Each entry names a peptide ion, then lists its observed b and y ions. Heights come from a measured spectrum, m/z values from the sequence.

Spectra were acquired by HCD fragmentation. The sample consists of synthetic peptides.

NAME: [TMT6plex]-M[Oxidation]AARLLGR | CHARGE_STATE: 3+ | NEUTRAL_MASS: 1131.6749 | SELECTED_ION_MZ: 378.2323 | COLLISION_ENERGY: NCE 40
[175.119:100] y1
[232.140:41] y2
[307.708:5] y5 2+
[343.227:11] y6 2+
[345.224:53] y3
[377.206:7] b1
[378.746:54] y7 2+
[448.243:5] b2
[458.309:44] y4
[519.280:2] b3

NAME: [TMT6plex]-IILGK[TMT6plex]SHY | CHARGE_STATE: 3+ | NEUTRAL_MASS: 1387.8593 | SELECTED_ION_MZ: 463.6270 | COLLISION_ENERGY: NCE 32
[182.081:5] y1
[319.140:11] y2
[343.254:9] b1
[406.172:4] y3
[410.729:3] y5 2+
[456.338:13] b2
[467.271:2] y6 2+
[492.355:43] b5 2+
[523.813:4] y7 2+
[535.871:100] b6 2+
[569.422:3] b3
[604.400:14] b7 2+
[626.444:2] b4
[820.451:3] y5

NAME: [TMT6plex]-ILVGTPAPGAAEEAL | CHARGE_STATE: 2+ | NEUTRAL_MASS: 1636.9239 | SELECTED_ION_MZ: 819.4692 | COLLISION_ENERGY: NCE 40
[132.102:15] y1
[203.139:7] y2
[343.254:68] b1
[456.338:83] b2
[555.407:63] b3
[612.428:53] b4
[713.476:100] b5
[757.373:4] y8
[810.529:3] b6
[881.566:74] b7
[1035.640:4] b9
[1106.677:4] b10

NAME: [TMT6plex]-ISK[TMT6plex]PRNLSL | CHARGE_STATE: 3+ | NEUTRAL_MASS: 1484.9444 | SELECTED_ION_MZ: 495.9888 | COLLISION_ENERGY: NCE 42
[132.102:18] y1
[219.134:22] y2
[343.254:22] b1
[394.276:100] b3 2+
[430.286:9] b2
[442.802:6] b4 2+
[520.853:6] b5 2+
[528.840:4] y7 2+
[572.356:23] y8 2+
[577.874:6] b6 2+
[634.416:2] b7 2+
[699.415:16] y6
[787.544:1] b3
[1143.705:4] y8

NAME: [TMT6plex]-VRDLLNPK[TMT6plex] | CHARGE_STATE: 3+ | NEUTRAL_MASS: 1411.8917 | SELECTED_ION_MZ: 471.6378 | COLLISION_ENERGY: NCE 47
[237.168:11] y2 2+
[243.174:14] b2 2+
[300.687:86] b3 2+
[329.239:20] b1
[357.229:4] b4 2+
[376.276:100] y1
[413.771:6] b5 2+
[470.793:6] b6 2+
[473.328:79] y2
[485.340:7] b2
[587.371:10] y3
[600.367:19] b3
[713.451:7] b4
[826.535:4] b5
[940.578:7] b6

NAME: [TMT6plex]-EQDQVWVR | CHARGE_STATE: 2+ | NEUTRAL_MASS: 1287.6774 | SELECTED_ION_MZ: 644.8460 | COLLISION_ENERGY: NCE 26
[175.119:50] y1
[602.298:100] b3
[687.394:75] y5
[829.425:50] b5
[1015.505:25] b6
[1114.573:25] b7

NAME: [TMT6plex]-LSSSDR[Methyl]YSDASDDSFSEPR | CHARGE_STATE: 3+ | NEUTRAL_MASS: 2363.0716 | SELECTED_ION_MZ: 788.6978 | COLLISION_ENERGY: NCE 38
[175.119:20] y1
[272.172:100] y2
[343.254:10] b1
[401.214:3] y3
[430.286:2] b2
[445.251:4] b6 2+
[488.246:4] y4
[517.318:4] b3
[604.350:4] b4
[627.812:30] b9 2+
[635.315:5] y5
[706.846:3] b11 2+
[719.377:18] b5
[722.347:27] y6
[764.360:13] b12 2+
[821.873:22] b13 2+
[823.358:11] y14 2+
[837.374:12] y7
[865.389:9] b14 2+
[938.924:4] b15 2+
[952.401:3] y8
[982.440:3] b16 2+
[1039.433:7] y9
[1046.961:5] b17 2+
[1095.487:4] b18 2+
[1110.470:15] y10
[1225.497:5] y11

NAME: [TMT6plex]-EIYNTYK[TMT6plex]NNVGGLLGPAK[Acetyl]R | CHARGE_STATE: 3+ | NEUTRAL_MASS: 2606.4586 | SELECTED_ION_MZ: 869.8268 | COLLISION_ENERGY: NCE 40
[175.119:56] y1
[359.213:100] b1
[472.297:53] b2
[513.314:12] y4
[570.336:40] y5
[635.360:27] b3
[683.420:19] y6
[742.911:9] b8 2+
[749.403:39] b4
[796.504:8] y7
[799.933:27] b9 2+
[850.451:27] b5
[853.525:12] y8
[877.978:12] b11 2+
[906.488:31] b12 2+
[910.547:43] y9
[1009.615:21] y10
[1013.514:13] b6
[1123.658:17] y11
[1237.701:24] y12